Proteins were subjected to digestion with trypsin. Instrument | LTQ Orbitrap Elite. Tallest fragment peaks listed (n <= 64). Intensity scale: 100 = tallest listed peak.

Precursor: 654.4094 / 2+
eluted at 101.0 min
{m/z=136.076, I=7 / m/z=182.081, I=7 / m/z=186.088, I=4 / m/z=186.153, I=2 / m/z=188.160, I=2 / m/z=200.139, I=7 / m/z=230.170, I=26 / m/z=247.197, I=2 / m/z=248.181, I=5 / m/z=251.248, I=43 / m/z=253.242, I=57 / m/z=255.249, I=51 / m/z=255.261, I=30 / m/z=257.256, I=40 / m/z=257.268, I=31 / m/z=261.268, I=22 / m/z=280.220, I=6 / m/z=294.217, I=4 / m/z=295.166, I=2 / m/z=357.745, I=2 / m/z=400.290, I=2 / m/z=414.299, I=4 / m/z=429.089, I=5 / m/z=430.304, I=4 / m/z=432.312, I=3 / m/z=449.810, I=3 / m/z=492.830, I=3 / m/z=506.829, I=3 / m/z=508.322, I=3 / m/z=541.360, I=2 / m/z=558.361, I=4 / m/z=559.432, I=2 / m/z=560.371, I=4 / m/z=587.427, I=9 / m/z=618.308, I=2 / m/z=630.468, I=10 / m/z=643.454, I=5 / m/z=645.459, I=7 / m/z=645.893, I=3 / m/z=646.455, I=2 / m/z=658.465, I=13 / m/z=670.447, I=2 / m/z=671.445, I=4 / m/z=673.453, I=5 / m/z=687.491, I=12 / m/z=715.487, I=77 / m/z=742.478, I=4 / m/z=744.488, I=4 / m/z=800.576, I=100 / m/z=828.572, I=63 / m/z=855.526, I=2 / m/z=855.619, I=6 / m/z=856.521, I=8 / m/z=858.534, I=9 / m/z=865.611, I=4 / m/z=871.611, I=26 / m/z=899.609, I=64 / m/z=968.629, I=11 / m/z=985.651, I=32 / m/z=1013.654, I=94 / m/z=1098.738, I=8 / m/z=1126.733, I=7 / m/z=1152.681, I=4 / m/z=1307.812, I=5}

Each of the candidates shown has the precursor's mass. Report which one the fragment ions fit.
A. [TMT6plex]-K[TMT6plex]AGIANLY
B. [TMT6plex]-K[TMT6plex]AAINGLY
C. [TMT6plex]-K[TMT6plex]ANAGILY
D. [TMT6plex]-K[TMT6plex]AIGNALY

Candidate A.

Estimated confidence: secure
Identified fragments: 136.076: immonium Y, 182.081: y1, 230.170: tag ion, 295.166: y2, 559.432: a1, 587.427: b1, 630.468: a2, 645.893: p-17(2+), 658.465: b2, 687.491: a3, 715.487: b3, 800.576: a4, 828.572: b4, 871.611: a5, 899.609: b5, 985.651: a6, 1013.654: b6, 1098.738: a7, 1126.733: b7, 1307.812: p